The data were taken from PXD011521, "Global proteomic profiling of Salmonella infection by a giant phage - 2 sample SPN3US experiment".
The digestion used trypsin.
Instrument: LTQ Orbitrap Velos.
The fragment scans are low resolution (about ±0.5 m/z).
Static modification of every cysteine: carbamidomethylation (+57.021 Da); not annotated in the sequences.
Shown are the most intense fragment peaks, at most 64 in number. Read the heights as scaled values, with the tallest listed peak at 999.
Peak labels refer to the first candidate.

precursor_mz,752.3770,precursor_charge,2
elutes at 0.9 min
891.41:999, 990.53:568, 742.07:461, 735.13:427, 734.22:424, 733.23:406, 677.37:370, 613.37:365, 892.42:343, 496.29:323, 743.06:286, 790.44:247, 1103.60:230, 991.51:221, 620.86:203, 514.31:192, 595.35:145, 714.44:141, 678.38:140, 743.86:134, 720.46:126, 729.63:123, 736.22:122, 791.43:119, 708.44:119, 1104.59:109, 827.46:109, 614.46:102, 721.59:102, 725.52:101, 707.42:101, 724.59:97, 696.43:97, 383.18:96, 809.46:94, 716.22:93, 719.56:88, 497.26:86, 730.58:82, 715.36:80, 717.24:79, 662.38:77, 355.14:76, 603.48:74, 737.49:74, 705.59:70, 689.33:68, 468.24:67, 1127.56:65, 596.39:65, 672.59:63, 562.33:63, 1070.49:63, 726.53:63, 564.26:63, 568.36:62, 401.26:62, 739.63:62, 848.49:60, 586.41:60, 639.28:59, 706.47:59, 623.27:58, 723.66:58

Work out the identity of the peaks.
383.18 b4-H2O
401.26 b4
514.31 b5
562.33 y5
595.35 b6-H2O
613.37 b6
614.46 b6 isotope
677.37 y6
678.38 y6 isotope
696.43 b7-H2O
714.44 b7
715.36 b7 isotope
790.44 y7
791.43 y7 isotope
809.46 b8-H2O
827.46 b8
891.41 y8
892.42 y8 isotope
990.53 y9
991.51 y9 isotope
1070.49 b10
1103.60 y10
1104.59 y10 isotope

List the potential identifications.
* EGDVLVTLDQTDAK (almost certain, 99%)

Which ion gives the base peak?
m/z 891.41 represents y8, namely the last 8 residues (TLDQTDAK), charge 1+.

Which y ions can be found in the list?
y5, y6, y7, y8, y9 and y10.

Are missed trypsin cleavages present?
No missed cleavages.

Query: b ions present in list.
b4, b5, b6, b7, b8 and b10.